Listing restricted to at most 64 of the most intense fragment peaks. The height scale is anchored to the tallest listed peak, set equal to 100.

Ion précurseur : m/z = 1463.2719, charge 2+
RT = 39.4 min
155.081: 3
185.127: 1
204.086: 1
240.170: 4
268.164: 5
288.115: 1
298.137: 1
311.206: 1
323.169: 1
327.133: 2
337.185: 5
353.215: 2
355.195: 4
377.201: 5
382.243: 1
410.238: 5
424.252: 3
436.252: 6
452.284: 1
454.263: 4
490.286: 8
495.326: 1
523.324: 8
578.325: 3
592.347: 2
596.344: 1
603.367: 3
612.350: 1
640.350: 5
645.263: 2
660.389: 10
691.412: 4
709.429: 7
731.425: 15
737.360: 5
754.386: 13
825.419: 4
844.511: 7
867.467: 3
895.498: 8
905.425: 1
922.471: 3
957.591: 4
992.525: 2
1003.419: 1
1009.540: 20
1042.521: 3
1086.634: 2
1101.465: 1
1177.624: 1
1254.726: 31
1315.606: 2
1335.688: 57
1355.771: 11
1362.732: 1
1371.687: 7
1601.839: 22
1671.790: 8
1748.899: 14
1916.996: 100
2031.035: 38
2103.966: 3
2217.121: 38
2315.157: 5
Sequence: IAAPGISVWNPAFDMTPAELIAGIITEK
How sure: 0.99
Other possibilities: none in contention
Mods: none
Theoretical neutral mass: 2924.5358 Da
Peak annotations: {"377.201": "y3", "490.286": "y4", "603.367": "y5", "660.389": "y6", "731.425": "y7", "844.511": "y8", "957.591": "y9", "1086.634": "y10", "1254.726": "y12", "1355.771": "y13", "1601.839": "y15", "1748.899": "y16", "1916.996": "y18", "2031.035": "y19", "2217.121": "y20", "1335.688": "y25++", "185.127": "b2", "353.215": "b4", "410.238": "b5", "523.324": "b6", "895.498": "b9", "1009.540": "b10", "1177.624": "b12", "592.347": "b7-H2O", "691.412": "b8-H2O", "992.525": "b10-NH3", "382.243": "a5", "495.326": "a6", "155.081": "internal PG", "268.164": "internal PGI", "298.137": "internal PAE", "355.195": "internal PGIS", "454.263": "internal PGISV"}

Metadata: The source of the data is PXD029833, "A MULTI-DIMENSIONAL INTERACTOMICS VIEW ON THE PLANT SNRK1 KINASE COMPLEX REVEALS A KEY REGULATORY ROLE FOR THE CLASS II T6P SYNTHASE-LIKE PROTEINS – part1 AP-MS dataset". Organism: Arabidopsis thaliana. Digestion enzyme: trypsin.